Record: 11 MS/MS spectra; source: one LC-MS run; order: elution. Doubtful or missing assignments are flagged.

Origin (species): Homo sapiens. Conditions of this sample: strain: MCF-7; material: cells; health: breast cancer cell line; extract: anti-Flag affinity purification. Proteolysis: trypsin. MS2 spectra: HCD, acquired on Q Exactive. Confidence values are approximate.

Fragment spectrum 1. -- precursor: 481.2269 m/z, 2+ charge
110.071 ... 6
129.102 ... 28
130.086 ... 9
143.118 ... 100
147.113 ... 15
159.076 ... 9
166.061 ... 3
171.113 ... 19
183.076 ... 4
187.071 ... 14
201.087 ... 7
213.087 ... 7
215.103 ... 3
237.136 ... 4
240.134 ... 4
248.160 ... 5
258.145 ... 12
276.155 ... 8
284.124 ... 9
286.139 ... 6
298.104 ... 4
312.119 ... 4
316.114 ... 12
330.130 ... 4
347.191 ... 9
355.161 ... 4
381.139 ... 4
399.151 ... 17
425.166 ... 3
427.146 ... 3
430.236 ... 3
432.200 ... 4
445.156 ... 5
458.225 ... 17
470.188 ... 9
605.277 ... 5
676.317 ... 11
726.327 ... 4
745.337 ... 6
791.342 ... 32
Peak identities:
147.113 → y1
276.155 → y2
347.191 → y3
605.277 → y5
676.317 → y6
791.342 → y7
171.113 → b2
286.139 → b3
129.102 → y1-H2O
130.086 → y1-NH3
458.225 → y4-H2O
143.118 → a2
258.145 → a3
159.076 → int DA-CO
183.076 → int AE-H2O
187.071 → int DA
201.087 → int AE
215.103 → int VD
298.104 → int DAE-H2O
312.119 → int AET(fo)-H2O
316.114 → int DAE
330.130 → int AET(fo)
445.156 → int DAET(fo)
Sequence: AVDAET(fo)AEK (high)
Calculated monoisotopic mass: 960.4400 Da | Protein: Immunoglobulin G-binding protein G (spg, P06654) | Taxon: Streptococcus sp. | Residues whose order the peaks leave open: A1-V2, E5-T6

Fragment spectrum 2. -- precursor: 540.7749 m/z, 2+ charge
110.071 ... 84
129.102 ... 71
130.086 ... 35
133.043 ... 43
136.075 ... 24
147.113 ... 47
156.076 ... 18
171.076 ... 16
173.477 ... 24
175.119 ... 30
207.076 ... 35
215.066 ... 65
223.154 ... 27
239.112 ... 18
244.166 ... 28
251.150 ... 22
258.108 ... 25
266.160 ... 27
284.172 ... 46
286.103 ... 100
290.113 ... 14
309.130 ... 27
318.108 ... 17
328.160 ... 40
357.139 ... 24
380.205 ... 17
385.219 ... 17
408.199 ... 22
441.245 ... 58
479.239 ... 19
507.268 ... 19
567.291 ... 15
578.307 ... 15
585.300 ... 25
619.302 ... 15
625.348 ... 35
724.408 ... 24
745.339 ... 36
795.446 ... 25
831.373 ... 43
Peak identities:
147.113 → y1
625.348 → y6
724.408 → y7
795.446 → y8
215.066 → b2
286.103 → b3
357.139 → b4
129.102 → y1-H2O
130.086 → y1-NH3
258.108 → a3
309.130 → int GNH
408.199 → int VGNH
110.071 → immonium H
Sequence: (fo)-DAAAVGNHVAK (low)

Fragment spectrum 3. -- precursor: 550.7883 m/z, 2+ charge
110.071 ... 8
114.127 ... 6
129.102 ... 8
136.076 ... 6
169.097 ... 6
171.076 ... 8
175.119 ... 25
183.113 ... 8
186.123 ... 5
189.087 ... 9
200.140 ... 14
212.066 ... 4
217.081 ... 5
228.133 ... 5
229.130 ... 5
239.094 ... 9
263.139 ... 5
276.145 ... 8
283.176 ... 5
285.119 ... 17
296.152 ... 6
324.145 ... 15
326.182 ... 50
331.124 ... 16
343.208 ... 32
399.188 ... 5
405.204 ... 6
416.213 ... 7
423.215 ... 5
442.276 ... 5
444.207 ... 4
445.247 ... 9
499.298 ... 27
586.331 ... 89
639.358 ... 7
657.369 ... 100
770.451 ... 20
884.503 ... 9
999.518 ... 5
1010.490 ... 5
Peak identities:
175.119 → y1
343.208 → y3
442.276 → y4
499.298 → y5
586.331 → y6
657.369 → y7
770.451 → y8
884.503 → y9
999.518 → y10
217.081 → b2
331.124 → b3
444.207 → b4
229.130 → y2-NH3
326.182 → y3-NH3
639.358 → y7-H2O
189.087 → a2
416.213 → a4
169.097 → int PA
200.140 → int NL-CO
228.133 → int NL
Sequence: TS(fo)NLASGVPAR (low); or (fo)-TSNLASGVPAR (very low); or T(fo)SNLASGVPAR (very low)

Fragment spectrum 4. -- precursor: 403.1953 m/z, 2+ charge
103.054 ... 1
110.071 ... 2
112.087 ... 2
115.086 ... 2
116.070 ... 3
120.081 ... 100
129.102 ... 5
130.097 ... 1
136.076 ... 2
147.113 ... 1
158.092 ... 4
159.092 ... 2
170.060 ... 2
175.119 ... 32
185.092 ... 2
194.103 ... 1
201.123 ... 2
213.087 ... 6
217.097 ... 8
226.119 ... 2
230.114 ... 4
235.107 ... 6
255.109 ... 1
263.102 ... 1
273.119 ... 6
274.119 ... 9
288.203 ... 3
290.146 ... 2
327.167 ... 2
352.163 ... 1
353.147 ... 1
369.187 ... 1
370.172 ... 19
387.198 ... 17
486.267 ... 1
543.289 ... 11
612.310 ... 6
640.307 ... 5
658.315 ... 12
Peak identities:
175.119 → y1
290.146 → y2
387.198 → y3
486.267 → y4
543.289 → y5
658.315 → y6
263.102 → b2
158.092 → y1-NH3
273.119 → y2-NH3
369.187 → y3-H2O
370.172 → y3-NH3
640.307 → y6-H2O
235.107 → a2
185.092 → int PD-CO
213.087 → int PD
112.087 → immonium R-NH3
120.081 → immonium F
Sequence: FS(fo)GVPDR (high); or (fo)-FSGVPDR (very low)
Calculated monoisotopic mass: 804.3766 Da | Residues whose order the peaks leave open: none

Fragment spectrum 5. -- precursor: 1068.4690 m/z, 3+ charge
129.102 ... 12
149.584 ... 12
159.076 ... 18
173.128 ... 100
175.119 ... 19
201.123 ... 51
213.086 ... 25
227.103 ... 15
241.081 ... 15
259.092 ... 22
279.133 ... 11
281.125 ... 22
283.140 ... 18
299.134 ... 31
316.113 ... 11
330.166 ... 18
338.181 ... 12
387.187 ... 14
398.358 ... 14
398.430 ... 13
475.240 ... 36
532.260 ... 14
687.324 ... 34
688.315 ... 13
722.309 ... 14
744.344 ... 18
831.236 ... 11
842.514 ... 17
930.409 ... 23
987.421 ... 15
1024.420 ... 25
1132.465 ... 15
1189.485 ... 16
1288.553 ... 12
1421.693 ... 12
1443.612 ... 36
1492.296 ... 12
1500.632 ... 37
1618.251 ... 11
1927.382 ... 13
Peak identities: nothing assigned
Sequence: no confident match

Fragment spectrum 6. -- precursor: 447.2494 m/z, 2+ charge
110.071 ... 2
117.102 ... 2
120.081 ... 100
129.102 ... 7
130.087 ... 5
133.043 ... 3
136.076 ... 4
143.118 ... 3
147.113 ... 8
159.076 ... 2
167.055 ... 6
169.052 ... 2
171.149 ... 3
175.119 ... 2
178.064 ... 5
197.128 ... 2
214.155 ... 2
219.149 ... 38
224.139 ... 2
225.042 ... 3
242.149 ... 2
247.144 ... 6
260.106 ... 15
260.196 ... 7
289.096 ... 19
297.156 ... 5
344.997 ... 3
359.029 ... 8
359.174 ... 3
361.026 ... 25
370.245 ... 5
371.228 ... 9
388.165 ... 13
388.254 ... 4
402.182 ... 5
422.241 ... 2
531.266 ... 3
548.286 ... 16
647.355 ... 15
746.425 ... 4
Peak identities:
147.113 → y1
260.196 → y2
388.254 → y3
548.286 → y4
647.355 → y5
746.425 → y6
247.144 → b2
129.102 → y1-H2O
130.087 → y1-NH3
370.245 → y3-H2O
371.228 → y3-NH3
531.266 → y4-NH3
219.149 → a2
214.155 → int QL-CO
242.149 → int QL
260.106 → int VC(cam)
289.096 → int C(cam)Q
359.174 → int VVC(cam)
388.165 → int VC(cam)Q
402.182 → int C(cam)QL
120.081 → immonium F
133.043 → immonium C(cam)
Sequence: FVVC(cam)QLK (very high)
Calculated monoisotopic mass: 892.4841 Da | Protein: Phosphatidylinositol 3,4,5-trisphosphate 3-phosphatase and dual-specificity protein phosphatase PTEN (PTEN, P60484) | Taxon: Homo sapiens | Residues whose order the peaks leave open: none

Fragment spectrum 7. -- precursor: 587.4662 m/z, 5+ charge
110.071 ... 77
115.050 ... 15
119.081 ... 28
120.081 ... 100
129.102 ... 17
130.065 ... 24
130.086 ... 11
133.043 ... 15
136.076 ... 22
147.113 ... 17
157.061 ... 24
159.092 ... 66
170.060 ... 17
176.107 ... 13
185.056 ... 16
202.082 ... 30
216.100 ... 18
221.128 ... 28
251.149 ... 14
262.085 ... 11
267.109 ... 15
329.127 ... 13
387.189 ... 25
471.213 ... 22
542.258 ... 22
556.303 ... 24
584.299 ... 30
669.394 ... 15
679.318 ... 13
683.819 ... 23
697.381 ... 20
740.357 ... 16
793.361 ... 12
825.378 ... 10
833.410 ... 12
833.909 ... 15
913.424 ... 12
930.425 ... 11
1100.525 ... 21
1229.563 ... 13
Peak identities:
147.113 → y1
542.258 → y4
679.318 → y5
793.361 → y6
930.425 → y7
1100.525 → y9
1229.563 → y10
683.819 → y11^2+
740.357 → y12^2+
833.410 → y14^2+
913.424 → y15^2+
202.082 → b2
129.102 → y1-H2O
130.086 → y1-NH3
387.189 → y3-H2O
185.056 → b2-NH3
216.100 → int NT
251.149 → int LH
262.085 → int TC(cam)
267.109 → int HE
110.071 → immonium H
120.081 → immonium F
133.043 → immonium C(cam)
159.092 → immonium W
833.909 → y14^2+ M+1
Sequence: SNWEAGNTFTC(cam)SVLHEGLHNHHT(fo)EK (high)
Calculated monoisotopic mass: 2932.2947 Da | Residues whose order the peaks leave open: S1-N2, W3-T10, S12-V13, G17-L18, H22-E24

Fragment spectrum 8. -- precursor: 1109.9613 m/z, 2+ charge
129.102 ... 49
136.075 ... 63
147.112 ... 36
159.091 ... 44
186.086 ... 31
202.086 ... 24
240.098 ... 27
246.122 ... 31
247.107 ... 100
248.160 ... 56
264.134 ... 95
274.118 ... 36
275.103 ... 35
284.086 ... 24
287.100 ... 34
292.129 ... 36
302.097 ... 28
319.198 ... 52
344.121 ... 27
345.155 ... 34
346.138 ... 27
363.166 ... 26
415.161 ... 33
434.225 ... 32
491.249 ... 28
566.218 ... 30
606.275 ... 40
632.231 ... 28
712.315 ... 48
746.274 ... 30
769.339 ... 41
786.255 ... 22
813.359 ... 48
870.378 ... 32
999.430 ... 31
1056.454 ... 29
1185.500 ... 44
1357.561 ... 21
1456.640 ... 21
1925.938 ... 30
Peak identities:
147.112 → y1
248.160 → y2
319.198 → y3
434.225 → y4
712.315 → y6
813.359 → y7
999.430 → y8
1185.500 → y10
1357.561 → y11
1456.640 → y12
292.129 → b2
363.166 → b3
129.102 → y1-H2O
274.118 → b2-H2O
275.103 → b2-NH3
345.155 → b3-H2O
346.138 → b3-NH3
746.274 → b7-NH3
264.134 → a2
186.086 → int AN
287.100 → int DNG
302.097 → int DDA
344.121 → int NDN
136.075 → immonium Y
159.091 → immonium W
Sequence: QYANDNGVD(cam)GEWTYDDATK (very low); or QYAND(cam)NGVDGEWTYDDATK (very low); or QYANDNGVDGEWTYD(cam)DATK (very low)

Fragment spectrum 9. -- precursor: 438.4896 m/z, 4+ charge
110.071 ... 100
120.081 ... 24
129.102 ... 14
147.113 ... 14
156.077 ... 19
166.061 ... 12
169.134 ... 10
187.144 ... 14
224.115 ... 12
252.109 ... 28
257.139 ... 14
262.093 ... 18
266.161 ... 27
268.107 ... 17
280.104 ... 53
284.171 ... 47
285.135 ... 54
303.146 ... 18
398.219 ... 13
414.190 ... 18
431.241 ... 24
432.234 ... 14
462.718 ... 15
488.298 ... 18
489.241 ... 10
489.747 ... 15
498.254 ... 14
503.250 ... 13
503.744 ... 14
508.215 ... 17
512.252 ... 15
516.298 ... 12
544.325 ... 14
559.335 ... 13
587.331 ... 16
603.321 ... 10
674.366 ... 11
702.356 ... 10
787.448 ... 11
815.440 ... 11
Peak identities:
147.113 → y1
284.171 → y2
431.241 → y3
544.325 → y4
280.104 → b2
508.215 → b4
414.190 → b6^2+
462.718 → b7^2+
512.252 → b8^2+
129.102 → y1-H2O
266.161 → y2-H2O
262.093 → b2-H2O
503.250 → b8-H2O^2+
503.744 → b8-NH3^2+
252.109 → a2
257.139 → int FH-CO
285.135 → int FH
398.219 → int LFH
110.071 → immonium H
120.081 → immonium F
Sequence: (fo)-NHLDYRPVALLFHK (high)
Calculated monoisotopic mass: 1749.9315 Da | Protein: Phosphatidylinositol 3,4,5-trisphosphate 3-phosphatase and dual-specificity protein phosphatase PTEN (PTEN, P60484) | Taxon: Homo sapiens | Residues whose order the peaks leave open: N1-H2, L3-D4, Y5-R6, A9-L10

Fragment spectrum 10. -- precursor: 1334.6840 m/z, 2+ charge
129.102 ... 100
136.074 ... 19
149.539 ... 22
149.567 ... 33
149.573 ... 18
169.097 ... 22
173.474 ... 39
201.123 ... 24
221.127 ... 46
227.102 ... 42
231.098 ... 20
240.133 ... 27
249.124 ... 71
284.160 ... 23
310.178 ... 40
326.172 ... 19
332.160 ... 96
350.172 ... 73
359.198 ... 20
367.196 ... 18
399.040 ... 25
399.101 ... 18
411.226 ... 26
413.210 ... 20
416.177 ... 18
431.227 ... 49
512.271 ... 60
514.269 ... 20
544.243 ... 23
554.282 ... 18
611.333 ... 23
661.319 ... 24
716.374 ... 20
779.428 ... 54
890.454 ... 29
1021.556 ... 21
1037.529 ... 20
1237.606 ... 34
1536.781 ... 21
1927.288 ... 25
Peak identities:
310.178 → y2
411.226 → y3
512.271 → y4
611.333 → y5
779.428 → y7
1021.556 → y9
1536.781 → y14
249.124 → b2
350.172 → b3
716.374 → b13^2+
129.102 → y1-H2O
890.454 → y8-H2O
332.160 → b3-H2O
431.227 → b4-H2O
661.319 → b6-H2O
221.127 → a2
169.097 → int PA
201.123 → int TV
227.102 → int PE
231.098 → int TE
326.172 → int PEV
554.282 → int PEVID
136.074 → immonium Y
Sequence: TFTVTEKPEVIDASELT(fo)PAVTTYK (low)

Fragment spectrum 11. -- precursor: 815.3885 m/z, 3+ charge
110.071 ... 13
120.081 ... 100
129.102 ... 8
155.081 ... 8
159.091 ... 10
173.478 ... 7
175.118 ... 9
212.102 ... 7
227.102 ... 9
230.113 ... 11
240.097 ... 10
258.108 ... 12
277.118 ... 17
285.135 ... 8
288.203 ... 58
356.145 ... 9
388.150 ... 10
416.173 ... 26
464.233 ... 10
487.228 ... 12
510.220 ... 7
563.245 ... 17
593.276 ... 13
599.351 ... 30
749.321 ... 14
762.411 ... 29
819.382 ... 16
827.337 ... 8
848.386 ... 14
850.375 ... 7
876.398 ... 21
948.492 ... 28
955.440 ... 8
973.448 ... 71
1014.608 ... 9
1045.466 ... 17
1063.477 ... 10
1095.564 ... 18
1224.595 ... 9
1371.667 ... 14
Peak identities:
464.233 → y4
593.276 → y5
819.382 → y7
876.398 → y8
973.448 → y9
487.228 → y9^2+
416.173 → b3
563.245 → b4
749.321 → b5
848.386 → b6
1063.477 → b8
129.102 → y1-H2O
955.440 → y9-H2O
1045.466 → b8-H2O
155.081 → int PG
227.102 → int PE
285.135 → int FH
356.145 → int PEE
510.220 → int PGPEE
110.071 → immonium H
120.081 → immonium F
159.091 → immonium W
Sequence: MFHFWVNTFFIPGPEETSEK with an M+1 precursor (very high)
Calculated monoisotopic mass: 2442.1355 Da | Protein: Phosphatidylinositol 3,4,5-trisphosphate 3-phosphatase and dual-specificity protein phosphatase PTEN (PTEN, P60484) | Taxon: Homo sapiens | Residues whose order the peaks leave open: M1-H3, N7-T8, F9-I11, P14-E15, T17-K20